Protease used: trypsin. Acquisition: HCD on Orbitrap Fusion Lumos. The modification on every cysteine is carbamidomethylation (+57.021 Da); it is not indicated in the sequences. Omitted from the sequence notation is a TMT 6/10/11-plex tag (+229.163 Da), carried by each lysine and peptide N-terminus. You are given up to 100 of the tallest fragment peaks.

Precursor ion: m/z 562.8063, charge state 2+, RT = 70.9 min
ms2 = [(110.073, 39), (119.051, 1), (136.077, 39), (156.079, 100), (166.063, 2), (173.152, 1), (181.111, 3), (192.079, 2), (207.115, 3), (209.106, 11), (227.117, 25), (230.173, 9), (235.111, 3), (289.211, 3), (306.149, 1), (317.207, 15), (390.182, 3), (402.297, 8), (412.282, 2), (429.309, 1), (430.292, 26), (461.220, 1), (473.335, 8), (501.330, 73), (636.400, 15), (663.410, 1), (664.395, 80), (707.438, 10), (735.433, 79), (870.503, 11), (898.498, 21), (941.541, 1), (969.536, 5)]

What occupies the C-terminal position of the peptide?
Histidine, H.

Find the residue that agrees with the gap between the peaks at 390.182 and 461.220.
That is a gap of 71.038, so it matches alanine (A) (residue mass 71.037).

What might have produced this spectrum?
SLAYAYAH
Confidence: near certain

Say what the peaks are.
110.073 -> H immonium, 136.077 -> Y immonium, 156.079 -> y1, 207.115 -> internal-AY-CO, 209.106 -> y2-H2O, 227.117 -> y2, 230.173 -> intact tag, 235.111 -> internal-AY, 289.211 -> a1, 306.149 -> internal-AYA, 317.207 -> b1, 390.182 -> y3, 402.297 -> a2, 412.282 -> b2-H2O, 430.292 -> b2, 461.220 -> y4, 473.335 -> a3, 501.330 -> b3, 636.400 -> a4, 664.395 -> b4, 707.438 -> a5, 735.433 -> b5, 870.503 -> a6, 898.498 -> b6, 941.541 -> a7, 969.536 -> b7

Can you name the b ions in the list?
b1, b2, b3, b4, b5, b6 and b7.